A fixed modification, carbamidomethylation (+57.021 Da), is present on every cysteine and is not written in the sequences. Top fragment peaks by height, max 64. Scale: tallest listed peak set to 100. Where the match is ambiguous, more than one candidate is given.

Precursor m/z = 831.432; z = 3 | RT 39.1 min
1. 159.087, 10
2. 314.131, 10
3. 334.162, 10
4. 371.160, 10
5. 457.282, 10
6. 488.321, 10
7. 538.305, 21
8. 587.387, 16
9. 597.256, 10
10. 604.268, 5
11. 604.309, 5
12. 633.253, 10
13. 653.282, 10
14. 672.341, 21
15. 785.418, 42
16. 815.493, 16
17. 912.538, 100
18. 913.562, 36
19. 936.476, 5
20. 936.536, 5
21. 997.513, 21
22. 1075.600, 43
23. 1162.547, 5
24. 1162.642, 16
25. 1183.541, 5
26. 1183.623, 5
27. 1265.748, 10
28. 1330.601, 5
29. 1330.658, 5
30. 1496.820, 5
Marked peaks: y4 = 488.32, y9²⁺ = 538.31, y5 = 587.39, b6 = 672.34, b7 = 785.42, y7 = 815.49, y8 = 912.54, b9 = 997.51, y9 = 1075.60, y10 = 1162.64, b11 = 1330.66
Possible sequences:
* LRDGTEIPDWFSYPEVVSILR	90%
Theoretical neutral mass: 2491.2747 Da
Explained intensity: 64%
Cleavages seen: 9 of 20
Order not shown by the fragments: L1-E6, P8-D9, W10-F11, E15-V16, S18-R21

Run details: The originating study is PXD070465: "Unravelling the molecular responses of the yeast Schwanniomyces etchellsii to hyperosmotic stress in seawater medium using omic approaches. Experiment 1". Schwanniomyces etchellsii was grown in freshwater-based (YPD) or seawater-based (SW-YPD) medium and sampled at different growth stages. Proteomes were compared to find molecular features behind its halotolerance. Sample conditions: organism: Schwanniomyces etchellsii; strain: CECT 11406; material: yeast cells. Protease used: trypsin. Spectra from TripleTOF 6600+.